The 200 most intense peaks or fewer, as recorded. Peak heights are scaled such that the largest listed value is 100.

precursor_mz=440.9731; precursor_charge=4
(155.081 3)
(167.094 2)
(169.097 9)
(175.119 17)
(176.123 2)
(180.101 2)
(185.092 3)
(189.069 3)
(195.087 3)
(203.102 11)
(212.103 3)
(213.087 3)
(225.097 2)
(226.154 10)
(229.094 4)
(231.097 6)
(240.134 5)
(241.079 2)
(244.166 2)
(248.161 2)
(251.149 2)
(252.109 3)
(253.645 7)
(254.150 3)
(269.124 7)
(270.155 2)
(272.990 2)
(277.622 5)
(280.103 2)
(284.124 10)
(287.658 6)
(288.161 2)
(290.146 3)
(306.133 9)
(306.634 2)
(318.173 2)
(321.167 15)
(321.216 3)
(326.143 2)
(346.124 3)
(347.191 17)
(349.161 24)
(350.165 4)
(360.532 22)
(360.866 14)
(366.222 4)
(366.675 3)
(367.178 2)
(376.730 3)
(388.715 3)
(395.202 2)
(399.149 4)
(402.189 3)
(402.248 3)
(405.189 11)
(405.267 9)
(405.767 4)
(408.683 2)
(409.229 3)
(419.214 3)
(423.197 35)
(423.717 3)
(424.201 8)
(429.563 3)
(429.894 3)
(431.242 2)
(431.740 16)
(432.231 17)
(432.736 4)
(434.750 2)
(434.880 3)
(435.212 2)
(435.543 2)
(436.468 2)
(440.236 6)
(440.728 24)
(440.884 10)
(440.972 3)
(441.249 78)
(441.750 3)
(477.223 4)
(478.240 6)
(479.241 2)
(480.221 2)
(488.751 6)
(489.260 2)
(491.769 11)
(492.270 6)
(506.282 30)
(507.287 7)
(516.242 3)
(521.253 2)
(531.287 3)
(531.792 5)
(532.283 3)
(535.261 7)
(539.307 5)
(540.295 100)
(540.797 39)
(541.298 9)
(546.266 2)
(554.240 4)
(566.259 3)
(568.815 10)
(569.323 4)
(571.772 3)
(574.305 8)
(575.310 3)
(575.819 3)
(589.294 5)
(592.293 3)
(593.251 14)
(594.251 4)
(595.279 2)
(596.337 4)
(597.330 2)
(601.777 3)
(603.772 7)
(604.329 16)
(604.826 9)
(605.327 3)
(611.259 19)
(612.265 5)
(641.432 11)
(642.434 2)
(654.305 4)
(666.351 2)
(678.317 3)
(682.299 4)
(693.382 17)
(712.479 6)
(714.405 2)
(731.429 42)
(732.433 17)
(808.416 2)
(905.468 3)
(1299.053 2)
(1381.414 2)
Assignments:
b2: 155.081
GH-CO internal: 167.094
AP internal: 169.097
y1: 175.119
y1 isotope: 176.123
GM internal: 189.069
GH internal: 195.087
b3: 212.103
PK internal: 226.154
GGH internal: 252.109
y4^2: 253.645
y4^2 isotope: 254.150
b4: 269.124
PGGH internal: 349.161
PGGH internal isotope: 350.165
y10^3: 360.532
y10^3 isotope: 360.866
y6^2: 366.222
a6: 395.202
b6-H2O: 405.189
y3: 409.229
b6: 423.197
b6 isotope: 424.201
y7^2: 434.750
parent-H2O^4: 436.468
parent^4: 440.972
y4-NH3: 489.260
y9^2: 491.769
y9^2 isotope: 492.270
y4: 506.282
y4 isotope: 507.287
y10-NH3^2: 531.792
y10^2: 540.295
y10^2 isotope: 540.797
y10^2 2nd isotope: 541.298
b7: 554.240
y11^2: 575.819
b8-H2O: 593.251
b8-H2O isotope: 594.251
y12^2: 604.329
y12^2 isotope: 604.826
y12^2 2nd isotope: 605.327
b8: 611.259
b8 isotope: 612.265
a9: 654.305
b9: 682.299
y6-NH3: 714.405
y6: 731.429
y6 isotope: 732.433
Candidate peptides: {"PGGGPGMGAPGGHPKPPHR": "firm, 99%"}
Elemental formula: C76H117N27O20S | Calculated mass: 1759.8689 Da | Precursor mass error: -3.2 ppm | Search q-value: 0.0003 | Protein match: Splicing factor proline/glutamine rich (polypyrimidine tract binding protein associated) (Sfpq, A0A8C2LX33) | Position in protein: 214-232

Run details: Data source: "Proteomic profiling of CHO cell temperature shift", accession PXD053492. The biological material was derived from Cricetulus griseus. Conditions of this sample: strain: CHO-K1 (monoclonal antibody producing); material: cells; medium: SFM-II; treatment: temperature shift to 31 °C. Digestion protease: trypsin. The fragmentation method was HCD, and the measurements were made on Orbitrap Eclipse.